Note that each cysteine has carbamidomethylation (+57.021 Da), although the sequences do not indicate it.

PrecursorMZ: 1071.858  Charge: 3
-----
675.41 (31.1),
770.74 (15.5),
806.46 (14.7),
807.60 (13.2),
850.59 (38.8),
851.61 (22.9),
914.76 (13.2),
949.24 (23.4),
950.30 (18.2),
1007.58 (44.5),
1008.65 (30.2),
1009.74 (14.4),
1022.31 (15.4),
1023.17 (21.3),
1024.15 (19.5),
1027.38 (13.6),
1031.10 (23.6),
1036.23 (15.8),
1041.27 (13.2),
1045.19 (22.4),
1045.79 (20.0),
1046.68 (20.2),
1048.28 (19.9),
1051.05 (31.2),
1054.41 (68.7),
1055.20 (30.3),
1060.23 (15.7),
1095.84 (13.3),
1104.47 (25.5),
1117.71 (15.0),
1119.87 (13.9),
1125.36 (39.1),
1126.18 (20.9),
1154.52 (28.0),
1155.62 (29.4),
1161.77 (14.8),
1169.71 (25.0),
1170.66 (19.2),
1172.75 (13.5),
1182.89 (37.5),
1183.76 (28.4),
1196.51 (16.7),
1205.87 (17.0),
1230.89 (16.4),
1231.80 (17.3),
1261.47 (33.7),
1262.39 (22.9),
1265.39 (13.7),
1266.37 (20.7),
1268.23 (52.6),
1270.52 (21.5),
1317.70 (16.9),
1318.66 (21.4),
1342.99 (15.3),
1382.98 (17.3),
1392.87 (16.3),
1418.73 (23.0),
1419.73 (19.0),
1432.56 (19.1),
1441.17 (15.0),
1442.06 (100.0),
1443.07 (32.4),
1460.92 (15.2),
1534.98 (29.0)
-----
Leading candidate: TGTGLLHGIPVALGVM(+15.99)DFTYM(+15.99)GGSMGSVVGEK - 90%
Modifications: oxidation on M16 and oxidation on M21 | Calculated mass: 3212.5556 Da | Matched intensity: 31% | Backbone bonds with an ion: 12 of 31 | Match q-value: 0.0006 | From protein: CoA carboxyltransferase N-terminal domain-containing protein (CHLRE_12g484000v5, A0A2K3D1L8) | Location: 155-186 | Precursor neutral mass: 3212.552 Da | Order not fixed by the main ion series: T1-L5, L6-I9, P10-V11, G14-V15, M16-F18, G22-S24, G26-K32
Ions assigned: 675.41 (y7); 806.46 (y8); 850.59 (b9); 851.61 (b9 M+1); 914.76 (y17^2); 949.24 (b19^2); 1007.58 (y11); 1008.65 (y11 M+1); 1046.68 (b11); 1104.47 (b21^2); 1117.71 (b12); 1154.52 (y12); 1182.89 (y23^2); 1230.89 (b13); 1270.52 (b25^2); 1317.70 (y13); 1392.87 (y27^2); 1418.73 (y14); 1419.73 (y14 M+1); 1460.92 (b30-H2O^2)

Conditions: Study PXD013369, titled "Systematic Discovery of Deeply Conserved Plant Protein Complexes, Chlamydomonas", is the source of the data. Organism(s): Chlamydomonas reinhardtii. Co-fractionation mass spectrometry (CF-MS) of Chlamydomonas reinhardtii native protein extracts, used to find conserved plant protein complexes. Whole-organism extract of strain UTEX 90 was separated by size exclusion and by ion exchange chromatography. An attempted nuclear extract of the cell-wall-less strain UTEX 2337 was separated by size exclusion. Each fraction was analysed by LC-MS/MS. Conditions of this sample: run type: fraction series; strain: UTEX 2337 (cell wall-less); material: whole cells; extract: nuclear extract (CelLytic PN kit); method: size exclusion fractionation (BioSep-SEC-s4000), Orbitrap Fusion; fraction: 27. enzyme=trypsin. MS2 resolution: low (0.5 m/z tolerance).